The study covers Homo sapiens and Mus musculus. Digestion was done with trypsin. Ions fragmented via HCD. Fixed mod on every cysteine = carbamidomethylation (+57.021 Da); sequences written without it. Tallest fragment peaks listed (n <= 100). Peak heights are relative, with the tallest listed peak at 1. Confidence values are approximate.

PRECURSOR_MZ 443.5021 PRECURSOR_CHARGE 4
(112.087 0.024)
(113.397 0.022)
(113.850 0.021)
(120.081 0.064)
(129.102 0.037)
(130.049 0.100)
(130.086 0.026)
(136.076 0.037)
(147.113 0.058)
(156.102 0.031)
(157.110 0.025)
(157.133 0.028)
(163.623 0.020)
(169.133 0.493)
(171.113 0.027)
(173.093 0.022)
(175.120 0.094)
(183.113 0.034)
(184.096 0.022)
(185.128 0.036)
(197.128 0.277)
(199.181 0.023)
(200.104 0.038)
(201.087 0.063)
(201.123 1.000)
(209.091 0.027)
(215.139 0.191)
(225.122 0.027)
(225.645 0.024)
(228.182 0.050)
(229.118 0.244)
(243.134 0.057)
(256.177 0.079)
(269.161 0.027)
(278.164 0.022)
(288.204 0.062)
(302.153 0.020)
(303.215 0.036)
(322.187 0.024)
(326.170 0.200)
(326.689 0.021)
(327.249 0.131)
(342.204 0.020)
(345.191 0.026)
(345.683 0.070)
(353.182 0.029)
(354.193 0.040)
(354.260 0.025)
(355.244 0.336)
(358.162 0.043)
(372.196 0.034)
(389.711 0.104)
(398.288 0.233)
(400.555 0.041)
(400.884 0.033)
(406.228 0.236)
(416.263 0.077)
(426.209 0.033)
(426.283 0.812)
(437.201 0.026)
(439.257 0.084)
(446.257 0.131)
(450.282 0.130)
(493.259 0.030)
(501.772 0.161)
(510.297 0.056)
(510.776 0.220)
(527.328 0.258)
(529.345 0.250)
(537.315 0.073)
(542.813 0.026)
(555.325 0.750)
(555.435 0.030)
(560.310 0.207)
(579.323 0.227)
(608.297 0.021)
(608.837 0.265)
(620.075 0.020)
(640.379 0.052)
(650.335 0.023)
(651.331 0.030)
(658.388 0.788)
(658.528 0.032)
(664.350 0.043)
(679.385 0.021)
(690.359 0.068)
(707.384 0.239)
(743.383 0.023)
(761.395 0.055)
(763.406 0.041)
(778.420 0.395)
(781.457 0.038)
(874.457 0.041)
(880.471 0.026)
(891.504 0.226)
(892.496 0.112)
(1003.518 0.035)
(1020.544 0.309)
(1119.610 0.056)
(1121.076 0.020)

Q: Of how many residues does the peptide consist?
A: It has 15 residues.

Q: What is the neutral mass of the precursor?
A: 1769.979 Da, i.e. (m/z − 1.00728) × 4.

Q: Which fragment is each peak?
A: y1 +K = 147.113, y2 +R = 303.215, y3 +F = 450.282, y3++ = 225.645, y4 +E = 579.323, y5 +Q = 707.384, y5++ = 354.193, y6 +A = 778.420, y6++ = 389.711, y7 +L = 891.504, y7++ = 446.257, y8 +E = 1020.544, y8++ = 510.776, y9 +V = 1119.610, y9++ = 560.310, y10++ +P = 608.837, y10+++ = 406.228, b2 +RV = 256.177, b3 +V = 355.244, b4 +A = 426.283, b5 +E = 555.325, b5++ = 278.164, b6++ +P = 326.689, y1-H2O = 129.102, y1-NH3 = 130.086, y5-NH3 = 690.359, y5-H2O++ = 345.191, y5-NH3++ = 345.683, y6-NH3 = 761.395, y8-NH3 = 1003.518, y8-H2O++ = 501.772, y11-H2O++ = 664.350, b2-NH3++ = 120.081, b5-H2O = 537.315, b5-H2O++ = 269.161, a2 = 228.182, a3 = 327.249, a4 = 398.288, a5 = 527.328, internal LA-CO = 157.133, internal PV-CO = 169.133, internal VA = 171.113, internal AE-CO = 173.093, internal LA = 185.128, internal PV = 197.128, internal AQ = 200.104, internal AE = 201.087, internal VE-CO = 201.123, internal EL-CO = 215.139, internal EL-H2O = 225.122, internal VE = 229.118, internal EL = 243.134, internal EPV = 326.170, internal VEL = 342.204, internal PVEL = 439.257, imm. R-NH3 = 112.087

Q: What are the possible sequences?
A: RVVAEPVELAQEFRK
ID confidence: high